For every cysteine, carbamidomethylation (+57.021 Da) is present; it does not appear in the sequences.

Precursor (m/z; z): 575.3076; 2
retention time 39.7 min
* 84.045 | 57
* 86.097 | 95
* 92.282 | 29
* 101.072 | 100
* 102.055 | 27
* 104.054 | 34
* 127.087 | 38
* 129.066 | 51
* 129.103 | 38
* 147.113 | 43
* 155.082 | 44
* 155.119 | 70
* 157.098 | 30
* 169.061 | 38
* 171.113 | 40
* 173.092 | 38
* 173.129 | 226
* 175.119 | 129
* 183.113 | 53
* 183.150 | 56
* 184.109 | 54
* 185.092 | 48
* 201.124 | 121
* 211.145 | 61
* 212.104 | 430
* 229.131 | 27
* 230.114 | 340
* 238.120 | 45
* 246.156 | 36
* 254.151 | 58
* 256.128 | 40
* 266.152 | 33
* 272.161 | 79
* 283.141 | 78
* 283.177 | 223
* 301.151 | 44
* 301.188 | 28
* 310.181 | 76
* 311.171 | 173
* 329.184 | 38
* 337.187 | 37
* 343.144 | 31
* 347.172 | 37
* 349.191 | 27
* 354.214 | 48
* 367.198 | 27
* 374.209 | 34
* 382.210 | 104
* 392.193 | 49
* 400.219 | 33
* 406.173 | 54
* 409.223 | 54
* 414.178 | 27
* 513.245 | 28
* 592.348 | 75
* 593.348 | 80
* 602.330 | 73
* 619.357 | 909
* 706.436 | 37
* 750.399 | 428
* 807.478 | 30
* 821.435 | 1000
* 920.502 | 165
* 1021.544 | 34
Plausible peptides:
* GATVAMPLYAR (almost certain, 99%)
PTMs: none
Elemental formula: C51H84N14O14S
Calculated monoisotopic mass: 1148.6012 Da
Precursor error: -0.5 ppm
Intensity explained: 78%
Cleavages seen: 8 of 10
Protein match: Ketoreductase domain-containing protein (FUG_LOCUS289683, A0A2H3FUH8)
Residues: 305-315
Taxon: Gibberella zeae
Precursor neutral mass: 1148.601 Da
Peak annotations: y1 175.119, y2 246.156, y3 409.223, y5 619.357, y5++ 310.181, y6 750.399, y7 821.435, y8 920.502, y9 1021.544, b2 129.066, b3 230.114, b4 329.184, b5 400.219, y2-NH3 229.131, y3-NH3 392.193, y5-NH3 602.330, b3-H2O 212.104, b4-H2O 311.171, b5-H2O 382.210, b6-H2O 513.245, a2 101.072, a4 301.188, int(AT-H2O) 155.082, int(VA) 171.113, int(AT) 173.092, int(TV-CO) 173.129, int(TV-H2O) 183.113, int(PL-CO) 183.150, int(TV) 201.124, int(PL) 211.145, int(ATV-H2O) 254.151, int(ATV) 272.161, int(PLY) 374.209, imm(L/I) 86.097, imm(M) 104.054

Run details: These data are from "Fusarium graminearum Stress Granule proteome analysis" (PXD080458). Organism of origin: Fusarium graminearum. Stress granule-enriched fraction separated by SDS-PAGE; bands excised and trypsin digested; EASY-nLC-1000 with PepMap C18, 90 min gradient; Q Exactive, positive mode, data-dependent top-10 HCD. Sample details: extract: stress granule-enriched fraction. Enzyme used for proteolysis: trypsin. MS used: Q Exactive.